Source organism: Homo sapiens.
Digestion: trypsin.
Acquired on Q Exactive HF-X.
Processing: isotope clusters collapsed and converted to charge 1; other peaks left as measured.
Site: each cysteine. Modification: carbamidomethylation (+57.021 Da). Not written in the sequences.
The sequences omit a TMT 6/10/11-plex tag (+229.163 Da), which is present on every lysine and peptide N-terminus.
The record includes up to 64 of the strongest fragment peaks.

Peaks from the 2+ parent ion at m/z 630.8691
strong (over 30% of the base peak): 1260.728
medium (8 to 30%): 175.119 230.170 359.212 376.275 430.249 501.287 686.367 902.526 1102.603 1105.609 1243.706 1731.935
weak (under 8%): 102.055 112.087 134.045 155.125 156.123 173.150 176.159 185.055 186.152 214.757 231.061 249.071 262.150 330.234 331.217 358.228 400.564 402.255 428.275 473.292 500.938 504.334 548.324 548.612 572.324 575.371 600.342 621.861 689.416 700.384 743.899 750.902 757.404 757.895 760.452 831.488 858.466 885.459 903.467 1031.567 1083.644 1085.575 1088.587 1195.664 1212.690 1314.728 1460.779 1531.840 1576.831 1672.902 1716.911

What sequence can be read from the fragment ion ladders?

Since the precursor at m/z 630.8691 has charge 2+, its neutral mass is 1259.724 Da.

Series: y; read from: C-terminus; start: water plus a proton (19.018):
y1 376.275: +357.257 = K(+229.16)
y2 504.334: +128.059 = Q
y3 575.371: +71.037 = A
y4 689.416: +114.045 = N
y5 760.452: +71.036 = A
y6 831.488: +71.036 = A
y7 902.526: +71.038 = A
Spacing between the final y ion and MH+: 358.20 = E with the terminal +229.16

b ions, from the N-terminus, starting at a proton (1.007):
b1 359.212: +358.205 = E with the terminal +229.16
b2 430.249: +71.037 = A
b3 501.287: +71.038 = A
b4 572.324: +71.037 = A
b5 686.367: +114.043 = N
b6 757.404: +71.037 = A
b7 885.459: +128.055 = Q
Delta mass, final b ion to full peptide (MH+ minus water): 357.26 = K(+229.16)

The matched peptide is EAAANAQK, calculated mass 1259.724 Da.

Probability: 99%
Peaks accounted for: 102.055 E immonium | 230.170 whole tag | 331.217 a1 | 359.212 b1 | 376.275 y1 | 402.255 a2 | 430.249 b2 | 473.292 a3 | 501.287 b3 | 504.334 y2 | 572.324 b4 | 575.371 y3 | 621.861 parent-H2O(2+) | 686.367 b5 | 689.416 y4 | 757.404 b6 | 760.452 y5 | 831.488 y6 | 885.459 b7 | 902.526 y7 | 1260.728 parent